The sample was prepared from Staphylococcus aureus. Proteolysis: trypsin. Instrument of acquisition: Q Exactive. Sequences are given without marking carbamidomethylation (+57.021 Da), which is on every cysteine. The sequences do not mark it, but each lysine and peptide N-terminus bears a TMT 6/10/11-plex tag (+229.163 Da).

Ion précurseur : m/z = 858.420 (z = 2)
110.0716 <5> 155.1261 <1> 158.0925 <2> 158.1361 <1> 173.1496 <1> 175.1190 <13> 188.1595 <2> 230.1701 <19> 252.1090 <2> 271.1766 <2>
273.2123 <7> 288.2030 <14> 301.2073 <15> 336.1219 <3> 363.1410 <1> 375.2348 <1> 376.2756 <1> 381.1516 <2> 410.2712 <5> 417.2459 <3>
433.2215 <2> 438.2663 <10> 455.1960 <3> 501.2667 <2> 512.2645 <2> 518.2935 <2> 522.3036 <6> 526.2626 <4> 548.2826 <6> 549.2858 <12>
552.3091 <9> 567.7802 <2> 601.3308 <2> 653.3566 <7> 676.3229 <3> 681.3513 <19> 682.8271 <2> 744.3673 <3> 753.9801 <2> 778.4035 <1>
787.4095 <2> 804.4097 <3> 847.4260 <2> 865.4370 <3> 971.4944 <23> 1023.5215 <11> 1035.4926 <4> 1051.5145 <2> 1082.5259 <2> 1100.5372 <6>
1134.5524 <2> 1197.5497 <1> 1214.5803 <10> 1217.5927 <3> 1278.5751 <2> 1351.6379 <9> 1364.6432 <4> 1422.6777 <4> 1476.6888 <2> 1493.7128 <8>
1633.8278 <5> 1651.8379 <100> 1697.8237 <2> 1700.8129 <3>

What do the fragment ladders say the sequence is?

Precursor neutral mass is 1714.825 Da (m/z 858.420, charge state 2+).

y ladder, read from the C-terminal end, beginning with water plus a proton (19.018):
y1 175.1190: +156.1012 = R
y2 288.2030: +113.0840 = L/I
y3 417.2459: +129.0429 = E
y4 518.2935: +101.0476 = T
y? 1035.4926: +517.1991 = an open gap
y? 1278.5751: +243.0825 = possibly D + Q, or E + N, or G + W (order not shown)
Remaining mass between the last y ion and MH+: 437.26 = possibly A + H, after taking off the terminal +229.16 (order not shown)

The b ions, taken from the N-terminus, build up from a proton (1.007):
b1 301.2073: +300.2000 = A with the terminal +229.16
b2 438.2663: +137.0590 = H
b3 552.3091: +114.0428 = N
b4 681.3513: +129.0422 = E
b5 778.4035: +97.0522 = P
b6 865.4370: +87.0335 = S
b7 1051.5145: +186.0775 = W

The complement of y 518.2935 lies 147.03 from b 1051.5145: M(+15.99)

The matched peptide reads AHNEPSWM(ox)TELR and has a calculated mass of 1714.830 Da. The ladders do not distinguish L from I.

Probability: 0.99
Fragment ions:
110.0716  Imm-H
158.0925  y1-17
175.1190  y1
230.1701  whole tag
271.1766  y2-17
273.2123  a1
288.2030  y2
301.2073  b1
363.1410  HNE-18 internal
381.1516  HNE internal
410.2712  a2
417.2459  y3
433.2215  b6^2
438.2663  b2
501.2667  y4-17
518.2935  y4
526.2626  b7^2
552.3091  b3
601.3308  y5-64
653.3566  a4
681.3513  b4
778.4035  b5
787.4095  y6-64
847.4260  b6-18
865.4370  b6
971.4944  y8-64
1023.5215  a7
1035.4926  y8
1051.5145  b7
1100.5372  y9-64
1134.5524  b8-64
1214.5803  y10-64
1278.5751  y10
1351.6379  y11-64
1364.6432  b10-64